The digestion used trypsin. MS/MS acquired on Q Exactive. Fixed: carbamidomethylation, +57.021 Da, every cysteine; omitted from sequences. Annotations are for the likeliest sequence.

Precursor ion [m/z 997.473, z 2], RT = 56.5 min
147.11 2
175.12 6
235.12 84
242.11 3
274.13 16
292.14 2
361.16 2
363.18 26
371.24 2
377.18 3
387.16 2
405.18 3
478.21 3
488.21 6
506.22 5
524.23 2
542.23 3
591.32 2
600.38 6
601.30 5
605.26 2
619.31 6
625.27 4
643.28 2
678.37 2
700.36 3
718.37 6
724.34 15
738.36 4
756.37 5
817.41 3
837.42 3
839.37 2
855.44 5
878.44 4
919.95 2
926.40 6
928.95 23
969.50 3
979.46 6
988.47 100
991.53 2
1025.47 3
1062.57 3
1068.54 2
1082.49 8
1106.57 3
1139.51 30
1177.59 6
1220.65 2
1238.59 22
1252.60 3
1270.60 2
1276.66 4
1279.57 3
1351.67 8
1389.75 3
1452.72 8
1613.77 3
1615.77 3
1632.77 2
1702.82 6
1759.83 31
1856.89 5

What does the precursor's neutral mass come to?
1992.931 Da = 2 × (m/z − 1.00728).

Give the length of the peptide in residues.
Peptide length = 19 residues.

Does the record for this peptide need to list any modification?
The answer is no.

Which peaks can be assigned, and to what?
175.12 y1, 363.18 y3, 478.21 y4, 625.27 y5, 724.34 y6, 839.37 y7, 926.40 y8, 1025.47 y9, 1082.49 y10, 1139.51 y11, 1238.59 y12, 1351.67 y13, 1452.72 y14, 1615.77 y15, 1702.82 y16, 1759.83 y17, 1856.89 y18, 928.95 y18++, 235.12 b2, 292.14 b3, 542.23 b5, 643.28 b6, 756.37 b7, 855.44 b8, 1068.54 b11, 1270.60 b13, 919.95 y18-H2O++, 274.13 b3-H2O, 361.16 b4-H2O, 524.23 b5-H2O, 738.36 b7-H2O, 837.42 b8-H2O, 1252.60 b13-H2O, 1613.77 b16-H2O, 988.47 prec-H2O++, 242.11 internal PGS, 405.18 internal PGSY, 506.22 internal PGSYT, 619.31 internal PGSYTI

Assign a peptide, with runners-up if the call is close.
{"HPGSYTIVGGVSDVFDMGR": 0.99}

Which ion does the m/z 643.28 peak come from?
m/z 643.28 is assigned as b6, that is, the first 6 residues (HPGSYT), charge 1+.

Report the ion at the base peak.
m/z 988.47, ion prec-H2O++, the whole peptide after loss of water.

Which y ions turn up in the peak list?
y1, y3, y4, y5, y6, y7, y8, y9, y10, y11, y12, y13, y14, y15, y16, y17 and y18.

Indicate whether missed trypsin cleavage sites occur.
Missed cleavages: none.